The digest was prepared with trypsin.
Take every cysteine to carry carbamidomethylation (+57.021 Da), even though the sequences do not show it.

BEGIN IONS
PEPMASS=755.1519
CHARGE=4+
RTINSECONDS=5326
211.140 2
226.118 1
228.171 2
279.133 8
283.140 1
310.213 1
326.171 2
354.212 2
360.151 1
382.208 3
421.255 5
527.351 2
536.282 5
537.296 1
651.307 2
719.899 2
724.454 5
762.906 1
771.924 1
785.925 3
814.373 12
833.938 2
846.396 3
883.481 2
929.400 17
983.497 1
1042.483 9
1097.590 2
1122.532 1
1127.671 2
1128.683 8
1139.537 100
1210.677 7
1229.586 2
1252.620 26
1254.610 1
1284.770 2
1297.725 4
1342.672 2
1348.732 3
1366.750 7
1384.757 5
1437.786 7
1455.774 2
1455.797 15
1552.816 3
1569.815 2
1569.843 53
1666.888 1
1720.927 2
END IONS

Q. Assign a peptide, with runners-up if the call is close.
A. VKIVFHPEFLSSANPVLPLDYDDFVR
Match probability: 99%
Competing matches: -

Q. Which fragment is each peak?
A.
228.171	b2
283.140	internal ANP
310.213	internal PVL
326.171	internal PLD
354.212	b6-NH3 2+
360.151	internal SSAN
382.208	internal ANPV
421.255	y3
536.282	y4
651.307	y5
719.899	b13-NH3 2+
724.454	b6
814.373	y6
883.481	b16 2+
929.400	y7
1042.483	y8
1139.537	y9
1252.620	y10
1297.725	b11
1366.750	b12-H2O
1384.757	b12
1437.786	b13-H2O
1455.797	b13
1552.816	b14-NH3
1569.843	b14
1666.888	b15

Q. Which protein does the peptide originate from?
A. Glycogen [starch] synthase (SMACR_06646, A0A8S8ZZL8), residues 463 to 488.